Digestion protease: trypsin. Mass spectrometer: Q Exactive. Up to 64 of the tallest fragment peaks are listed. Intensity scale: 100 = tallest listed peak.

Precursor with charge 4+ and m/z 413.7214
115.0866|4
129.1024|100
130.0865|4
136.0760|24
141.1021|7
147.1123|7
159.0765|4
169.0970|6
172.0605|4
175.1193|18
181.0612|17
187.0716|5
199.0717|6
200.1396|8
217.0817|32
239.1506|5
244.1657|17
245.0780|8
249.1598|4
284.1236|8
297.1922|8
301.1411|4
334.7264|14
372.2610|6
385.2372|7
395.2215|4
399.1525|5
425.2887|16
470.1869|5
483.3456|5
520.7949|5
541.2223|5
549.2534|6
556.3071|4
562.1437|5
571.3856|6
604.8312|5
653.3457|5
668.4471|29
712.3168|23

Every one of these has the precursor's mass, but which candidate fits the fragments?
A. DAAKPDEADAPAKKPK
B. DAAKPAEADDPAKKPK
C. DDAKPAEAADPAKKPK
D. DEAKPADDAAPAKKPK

Option: D; peptide: DEAKPADDAAPAKKPK. The b and y ion matches total 7 for A, 7 for B, 6 for C and 10 for D.

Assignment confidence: 99%
Peak annotations:
y1-H2O: 129.1024
a2: 217.0817
y6: 668.4471
y2: 244.1657
PAKK internal: 425.2887
y6^2+: 334.7264
PAD internal: 284.1236
b2: 245.0780
AKP internal: 297.1922
y1: 147.1123
y3: 372.2610
y5: 571.3856
y12^2+: 604.8312
PADD internal: 399.1525
PADDAA internal: 541.2223
PADDA internal: 470.1869
y10^2+: 520.7949
y11^2+: 556.3071
y1-NH3: 130.0865